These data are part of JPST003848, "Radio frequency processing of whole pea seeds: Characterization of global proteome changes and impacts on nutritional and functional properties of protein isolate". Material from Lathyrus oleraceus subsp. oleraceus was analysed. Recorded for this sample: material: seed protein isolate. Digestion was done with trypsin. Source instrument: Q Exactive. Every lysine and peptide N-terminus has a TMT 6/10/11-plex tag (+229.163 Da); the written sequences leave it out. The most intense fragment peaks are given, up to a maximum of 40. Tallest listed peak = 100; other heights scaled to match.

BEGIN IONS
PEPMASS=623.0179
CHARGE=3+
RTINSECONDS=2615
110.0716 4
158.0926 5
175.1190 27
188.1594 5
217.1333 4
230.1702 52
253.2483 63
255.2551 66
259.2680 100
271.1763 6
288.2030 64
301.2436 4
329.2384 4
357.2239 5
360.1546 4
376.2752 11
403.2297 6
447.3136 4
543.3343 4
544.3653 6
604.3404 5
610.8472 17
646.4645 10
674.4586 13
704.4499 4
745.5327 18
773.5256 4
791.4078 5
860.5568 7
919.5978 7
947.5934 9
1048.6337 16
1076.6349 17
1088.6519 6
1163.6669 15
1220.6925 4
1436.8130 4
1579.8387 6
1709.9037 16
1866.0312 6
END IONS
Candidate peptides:
  KSVSSESGPFN(+0.98)LR | 99%
Mods: deamidation on N11; Chemical formula: C76[13C]8H137N19[15N]2O26; Monoisotopic mass: 1866.0253 Da; Precursor error: +3.5 ppm; Bond coverage: 10 of 12; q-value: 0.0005; Neutral mass: 1866.032 Da; Residues the ladder does not order: K1-S2, P9-F10
Ions assigned: 175.1190 (y1), 288.2030 (y2), 403.2297 (y3), 791.4078 (y7), 674.4586 (b2), 773.5256 (b3), 860.5568 (b4), 947.5934 (b5), 1076.6349 (b6), 1163.6669 (b7), 1220.6925 (b8), 610.8472 (b8++), 1579.8387 (b11), 158.0926 (y1-NH3), 271.1763 (y2-NH3), 646.4645 (a2), 745.5327 (a3), 919.5978 (a5), 1048.6337 (a6), 360.1546 (internal-PFN(+0.98)), 230.1702 (tag ion)